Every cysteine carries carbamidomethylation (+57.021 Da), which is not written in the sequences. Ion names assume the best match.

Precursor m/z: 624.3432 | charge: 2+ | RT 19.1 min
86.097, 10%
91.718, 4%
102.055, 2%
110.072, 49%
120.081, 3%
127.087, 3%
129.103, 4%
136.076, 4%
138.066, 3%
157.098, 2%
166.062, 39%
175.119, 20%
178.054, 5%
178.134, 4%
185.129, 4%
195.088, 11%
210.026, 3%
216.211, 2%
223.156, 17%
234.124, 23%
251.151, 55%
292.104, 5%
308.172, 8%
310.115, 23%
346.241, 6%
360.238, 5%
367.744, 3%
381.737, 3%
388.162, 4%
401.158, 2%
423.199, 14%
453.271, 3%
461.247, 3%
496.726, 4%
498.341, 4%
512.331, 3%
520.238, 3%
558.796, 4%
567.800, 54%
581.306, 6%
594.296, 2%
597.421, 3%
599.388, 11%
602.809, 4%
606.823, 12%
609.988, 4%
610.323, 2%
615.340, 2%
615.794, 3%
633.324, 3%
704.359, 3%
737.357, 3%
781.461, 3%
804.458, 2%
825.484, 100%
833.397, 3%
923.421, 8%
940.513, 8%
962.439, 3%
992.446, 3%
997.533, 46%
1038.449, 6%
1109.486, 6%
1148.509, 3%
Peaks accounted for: 175.12 y1+, 498.34 y4+, 599.39 y5+, 825.48 y7+, 940.51 y8+, 997.53 y9+, 567.80 y10++, 251.15 b2+, 308.17 b3+, 423.20 b4+, 558.80 y10-H2O++, 223.16 a2+, 615.34 precursor-H2O++, 195.09 HG internal, 310.12 HGD internal, 86.10 imm(L/I), 102.06 imm(E), 110.07 imm(H)
Interpretation: IHGDPETPILR
Confidence: 0.99
Other candidates: nothing close
Calculated mass: 1246.6670 Da; Error: +3.9 ppm; Bonds covered: 7 of 10; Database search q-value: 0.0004; Protein's organism: Candidatus Nitrospira; Order taken from the database: P5-E6, P8-L10

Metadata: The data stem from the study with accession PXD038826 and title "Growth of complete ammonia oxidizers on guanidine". The biological material was derived from Candidatus Nitrospira inopinata. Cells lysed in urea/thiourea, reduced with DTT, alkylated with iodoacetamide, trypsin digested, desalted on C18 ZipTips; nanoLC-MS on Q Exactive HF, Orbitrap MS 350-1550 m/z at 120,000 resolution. Proteins were subjected to digestion with trypsin. Instrument: Q Exactive HF (fragmentation by HCD).